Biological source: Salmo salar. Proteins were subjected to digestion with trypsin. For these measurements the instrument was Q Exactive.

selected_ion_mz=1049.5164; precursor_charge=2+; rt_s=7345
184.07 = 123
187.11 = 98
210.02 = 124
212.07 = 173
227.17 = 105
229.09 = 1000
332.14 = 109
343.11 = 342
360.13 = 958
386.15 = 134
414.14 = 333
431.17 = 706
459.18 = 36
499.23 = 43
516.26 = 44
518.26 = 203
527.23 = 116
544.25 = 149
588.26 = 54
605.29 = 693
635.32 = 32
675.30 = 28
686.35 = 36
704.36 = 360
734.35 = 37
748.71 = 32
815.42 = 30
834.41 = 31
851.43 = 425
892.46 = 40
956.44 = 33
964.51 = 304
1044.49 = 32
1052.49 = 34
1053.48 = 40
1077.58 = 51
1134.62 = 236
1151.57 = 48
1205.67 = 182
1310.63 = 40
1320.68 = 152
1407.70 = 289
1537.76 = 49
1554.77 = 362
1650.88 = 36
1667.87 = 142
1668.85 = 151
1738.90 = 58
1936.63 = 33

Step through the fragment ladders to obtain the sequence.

The precursor has m/z 1049.5164 and charge 2+, which gives a neutral mass of 2097.018 Da.

With water plus a proton (19.018) as the starting point, the y ladder from the C-terminus reads:
y 518.26: +499.24 = a gap, not read here
y 605.29: +87.03 = S
y 704.36: +99.07 = V
y 851.43: +147.07 = F
y 964.51: +113.08 = L/I
y 1077.58: +113.07 = L/I
y 1134.62: +57.04 = G
y 1205.67: +71.05 = A
y 1320.68: +115.01 = D
y 1407.70: +87.02 = S
y 1554.77: +147.07 = F
y 1667.87: +113.10 = L/I
y 1738.90: +71.03 = A
Delta (MH+ - last y): 359.13 = a gap, not read here

The b ladder begins at 1.007 (a proton) and is read from the N-terminus:
b2 229.09: +228.08 = perhaps M + P, or N + N (order unknown)
b3 360.13: +131.04 = M
b4 431.17: +71.04 = A
b5 544.25: +113.08 = L/I

Putting the steps together: [228.08]MALFSDAGLLFVS[499.24]. This is not a full sequence. Leu and Ile weigh the same, so both are written L.

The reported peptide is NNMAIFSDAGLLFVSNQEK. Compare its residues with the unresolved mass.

The gap of 228.08 is NN, calculated 228.086.
The gap of 499.24 is NQEK, calculated 499.239.
Calculated mass 2097.020 Da; observed 2097.018 Da.

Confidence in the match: 99%
Identified fragments: 187.11 [internal-VS], 212.07 [b2-NH3], 227.17 [internal-LL], 229.09 [b2], 332.14 [a3], 343.11 [b3-NH3], 360.13 [b3], 414.14 [b4-NH3], 431.17 [b4], 459.18 [internal-SNQE], 516.26 [a5], 518.26 [y4], 527.23 [b5-NH3], 544.25 [b5], 588.26 [y5-NH3], 605.29 [y5], 686.35 [y6-H2O], 704.36 [y6], 851.43 [y7], 964.51 [y8], 1077.58 [y9], 1134.62 [y10], 1205.67 [y11], 1320.68 [y12], 1407.70 [y13], 1537.76 [y14-NH3], 1554.77 [y14], 1667.87 [y15], 1738.90 [y16]